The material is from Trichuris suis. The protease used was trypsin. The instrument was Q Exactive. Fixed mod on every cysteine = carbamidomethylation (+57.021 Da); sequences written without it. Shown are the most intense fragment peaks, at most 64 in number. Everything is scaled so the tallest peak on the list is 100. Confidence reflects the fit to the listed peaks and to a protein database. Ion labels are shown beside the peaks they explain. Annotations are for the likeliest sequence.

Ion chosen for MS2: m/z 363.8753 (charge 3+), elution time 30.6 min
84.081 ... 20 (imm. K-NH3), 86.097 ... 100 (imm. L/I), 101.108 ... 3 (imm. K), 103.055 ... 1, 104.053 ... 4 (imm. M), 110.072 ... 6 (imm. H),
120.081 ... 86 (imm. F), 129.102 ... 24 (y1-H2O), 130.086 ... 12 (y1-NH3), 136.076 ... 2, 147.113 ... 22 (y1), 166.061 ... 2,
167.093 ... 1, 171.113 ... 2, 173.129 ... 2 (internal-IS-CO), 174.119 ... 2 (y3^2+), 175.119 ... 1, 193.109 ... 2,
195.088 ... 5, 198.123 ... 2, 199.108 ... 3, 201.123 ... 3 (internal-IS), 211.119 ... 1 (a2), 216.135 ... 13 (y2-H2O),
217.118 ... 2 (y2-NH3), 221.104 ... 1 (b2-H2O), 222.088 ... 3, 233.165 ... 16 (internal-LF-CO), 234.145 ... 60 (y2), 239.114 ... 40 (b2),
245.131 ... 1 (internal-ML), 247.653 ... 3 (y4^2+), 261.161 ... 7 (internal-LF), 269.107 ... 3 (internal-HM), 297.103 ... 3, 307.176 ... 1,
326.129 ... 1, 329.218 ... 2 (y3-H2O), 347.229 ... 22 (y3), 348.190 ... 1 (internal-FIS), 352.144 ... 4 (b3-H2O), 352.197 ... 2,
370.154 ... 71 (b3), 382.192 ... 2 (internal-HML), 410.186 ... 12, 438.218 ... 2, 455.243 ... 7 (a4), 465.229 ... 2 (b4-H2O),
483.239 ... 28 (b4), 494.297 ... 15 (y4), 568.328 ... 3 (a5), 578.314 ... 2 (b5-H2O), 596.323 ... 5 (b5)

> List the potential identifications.
THMLLFISK
Probability correct: 99%

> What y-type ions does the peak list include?
y1, y2, y3 and y4.

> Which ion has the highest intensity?
m/z 86.097 is labelled imm. L/I, which refers to the immonium ion of leucine or isoleucine.

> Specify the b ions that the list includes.
b2, b3, b4 and b5.

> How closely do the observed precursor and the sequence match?
m/z calculated: 363.8757. Resulting error: -1.1 ppm.